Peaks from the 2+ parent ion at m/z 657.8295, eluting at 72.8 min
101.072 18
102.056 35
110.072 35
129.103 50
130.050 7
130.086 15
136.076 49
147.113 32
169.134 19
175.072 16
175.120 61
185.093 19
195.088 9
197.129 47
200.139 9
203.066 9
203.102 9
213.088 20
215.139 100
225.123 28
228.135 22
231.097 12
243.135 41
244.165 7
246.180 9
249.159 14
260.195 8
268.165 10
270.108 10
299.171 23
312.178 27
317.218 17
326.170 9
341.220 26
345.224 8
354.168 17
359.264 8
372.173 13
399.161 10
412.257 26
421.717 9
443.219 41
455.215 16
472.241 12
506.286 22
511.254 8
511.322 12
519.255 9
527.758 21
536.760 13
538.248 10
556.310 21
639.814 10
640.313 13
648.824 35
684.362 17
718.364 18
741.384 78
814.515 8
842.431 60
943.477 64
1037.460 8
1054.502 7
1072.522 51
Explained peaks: 101.07 immonium Q, 102.06 a1, 110.07 immonium H, 175.12 y1, 185.09 internal TT-18, 203.10 internal TT, 213.09 internal ET-18, 215.14 a2, 225.12 b2-18, 231.10 internal ET, 243.14 b2, 299.17 internal GQI, 312.18 y2, 354.17 b3-18, 372.17 b3, 421.72 y7^2+, 443.22 y3, 455.22 b4-18, 472.24 y8^2+, 527.76 y9-18^2+, 536.76 y9^2+, 556.31 y4, 648.82 p-18^2+, 684.36 y5, 741.38 y6, 842.43 y7, 943.48 y8, 1054.50 y9-18, 1072.52 y9
Proposed peptide: ELETTGQIMHR (prob. 0.99)
Chemical formula: C54H91N17O19S
Explained intensity: 62%
Backbone bonds with an ion: 9 of 10
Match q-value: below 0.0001
Organism: Mus musculus
Observed mass: 1313.644 Da
Order not shown by the fragments: E1-L2

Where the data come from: Species of origin: Mus musculus. The peptides come from proteins digested with trypsin. Tandem mass spectra were obtained on Q Exactive Plus by means of HCD fragmentation.